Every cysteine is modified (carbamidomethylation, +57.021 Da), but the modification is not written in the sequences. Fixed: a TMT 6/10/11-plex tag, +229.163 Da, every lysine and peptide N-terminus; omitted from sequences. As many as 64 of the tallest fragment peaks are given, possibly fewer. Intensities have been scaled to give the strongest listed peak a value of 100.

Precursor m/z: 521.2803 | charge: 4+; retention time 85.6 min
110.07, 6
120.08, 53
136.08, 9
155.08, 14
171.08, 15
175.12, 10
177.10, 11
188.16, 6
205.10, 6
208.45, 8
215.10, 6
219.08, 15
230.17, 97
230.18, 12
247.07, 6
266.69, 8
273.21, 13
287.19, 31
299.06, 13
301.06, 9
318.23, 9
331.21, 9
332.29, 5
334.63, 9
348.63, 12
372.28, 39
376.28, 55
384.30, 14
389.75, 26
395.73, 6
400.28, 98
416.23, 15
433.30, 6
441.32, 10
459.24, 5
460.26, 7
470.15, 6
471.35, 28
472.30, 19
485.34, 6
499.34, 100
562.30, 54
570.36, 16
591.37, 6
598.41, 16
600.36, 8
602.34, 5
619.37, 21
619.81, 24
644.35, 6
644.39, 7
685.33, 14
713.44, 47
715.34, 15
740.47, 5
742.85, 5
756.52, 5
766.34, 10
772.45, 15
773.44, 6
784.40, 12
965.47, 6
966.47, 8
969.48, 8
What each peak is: y1 = 376.28; y2^2 = 266.69; y3^2 = 331.21; y4^2 = 395.73; y5^2 = 460.26; y7^2 = 562.30; y8^2 = 619.81; y9^2 = 685.33; y10^2 = 742.85; b1 = 287.19; b2 = 400.28; b3 = 499.34; b4 = 598.41; b5 = 713.44; y3-NH3 = 644.39; y4-H2O = 772.45; y4-NH3 = 773.44; a2 = 372.28; a3 = 471.35; int(GF-CO) = 177.10; int(GF) = 205.10; int(VD) = 215.10; int(DM-CO) = 219.08; int(DM) = 247.07; F immonium = 120.08; cleaved tag = 230.17
Candidates, best first:
1) GLVVDMDGFEEERK [very strong, 99%]
Monoisotopic mass: 2081.0869 Da
Bond coverage: 12 of 13
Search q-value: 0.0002
From protein: Alanine--tRNA ligase, cytoplasmic (AARS1, P49588)
Precursor neutral mass: 2081.092 Da

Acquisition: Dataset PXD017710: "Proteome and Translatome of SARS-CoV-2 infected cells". Species sampled: Homo sapiens. Recorded for this sample: run type: fraction series; material: cells; fraction: 3. For digestion, trypsin was used. Instrument = Q Exactive HF; fragmentation = HCD.